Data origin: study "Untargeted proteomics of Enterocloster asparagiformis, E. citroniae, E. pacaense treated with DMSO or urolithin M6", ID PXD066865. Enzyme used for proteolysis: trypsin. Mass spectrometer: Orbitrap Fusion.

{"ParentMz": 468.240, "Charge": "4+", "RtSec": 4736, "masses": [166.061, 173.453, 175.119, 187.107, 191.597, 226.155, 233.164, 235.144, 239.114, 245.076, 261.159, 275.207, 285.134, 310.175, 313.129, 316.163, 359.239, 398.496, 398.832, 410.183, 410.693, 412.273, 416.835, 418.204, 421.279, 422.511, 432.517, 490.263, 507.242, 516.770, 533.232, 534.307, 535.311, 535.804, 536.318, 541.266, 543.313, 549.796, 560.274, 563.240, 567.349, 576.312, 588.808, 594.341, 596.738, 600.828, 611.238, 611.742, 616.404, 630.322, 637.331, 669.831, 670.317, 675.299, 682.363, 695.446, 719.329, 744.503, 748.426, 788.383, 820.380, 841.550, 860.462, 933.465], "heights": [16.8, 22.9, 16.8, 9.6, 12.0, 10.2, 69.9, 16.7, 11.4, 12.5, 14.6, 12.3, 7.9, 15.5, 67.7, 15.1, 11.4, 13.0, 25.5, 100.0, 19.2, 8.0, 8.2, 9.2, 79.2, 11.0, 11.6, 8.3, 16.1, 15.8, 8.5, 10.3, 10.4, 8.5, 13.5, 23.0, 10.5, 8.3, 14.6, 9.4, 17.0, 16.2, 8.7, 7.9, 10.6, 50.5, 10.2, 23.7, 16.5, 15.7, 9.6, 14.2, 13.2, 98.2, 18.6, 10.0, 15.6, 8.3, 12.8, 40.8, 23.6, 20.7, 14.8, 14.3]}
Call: [Formyl]-HFPPYDEDPKELVKK
ID confidence: probable
Other possibilities: nothing close
Mods: formylation on the N-terminus | Monoisotopic mass: 1868.9309 Da | Intensity explained: 36% | Neutral mass: 1868.931 Da | Residues the ladder does not order: E7-D8, E11-V13
Labelled peaks: 275.207 is y2 | 616.404 is y5 | 744.503 is y6 | 841.550 is y7 | 421.279 is y7^2+ | 543.313 is y9^2+ | 600.828 is y10^2+ | 682.363 is y11^2+ | 166.061 is b1 | 313.129 is b2 | 410.183 is b3 | 412.273 is y7-18^2+ | 534.307 is y9-18^2+ | 285.134 is a2 | 567.349 is int(PKELV) | 695.446 is int(PKELVK)